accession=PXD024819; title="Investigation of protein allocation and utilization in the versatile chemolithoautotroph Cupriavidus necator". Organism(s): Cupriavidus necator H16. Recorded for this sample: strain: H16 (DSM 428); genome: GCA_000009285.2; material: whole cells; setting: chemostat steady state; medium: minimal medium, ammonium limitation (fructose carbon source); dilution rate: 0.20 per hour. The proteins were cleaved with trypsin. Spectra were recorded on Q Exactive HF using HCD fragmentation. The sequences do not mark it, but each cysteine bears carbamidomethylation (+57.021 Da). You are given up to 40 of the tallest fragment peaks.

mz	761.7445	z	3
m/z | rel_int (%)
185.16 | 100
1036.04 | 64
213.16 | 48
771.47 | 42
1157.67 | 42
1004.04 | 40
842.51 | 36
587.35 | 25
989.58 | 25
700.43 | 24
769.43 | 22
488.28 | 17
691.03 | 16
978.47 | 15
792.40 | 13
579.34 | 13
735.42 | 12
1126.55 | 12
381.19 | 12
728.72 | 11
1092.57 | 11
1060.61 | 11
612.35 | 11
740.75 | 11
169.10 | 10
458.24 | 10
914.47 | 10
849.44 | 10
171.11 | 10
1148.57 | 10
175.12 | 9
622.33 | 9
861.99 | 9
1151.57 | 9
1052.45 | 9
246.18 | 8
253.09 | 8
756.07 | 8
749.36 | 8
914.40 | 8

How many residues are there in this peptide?
21 amino acid residues.

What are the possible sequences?
- VLSDM(+15.99)AIHDKPAFAAIVNQVK | 0.99

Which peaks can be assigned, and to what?
169.10 int. PA; 185.16 a2; 213.16 b2; 246.18 y2; 253.09 int. HD; 381.19 int. HDK; 458.24 int. PAFAA; 488.28 y4; 579.34 y11^2; 587.35 y5; 691.03 y19^3; 700.43 y6; 728.72 y20^3; 756.07 parent-17^3; 769.43 y14^2; 771.47 y7; 792.40 b15^2; 842.51 y8; 989.58 y9; 1004.04 y19-64^2; 1036.04 y19^2; 1060.61 y10; 1092.57 y20^2; 1126.55 b10; 1157.67 y11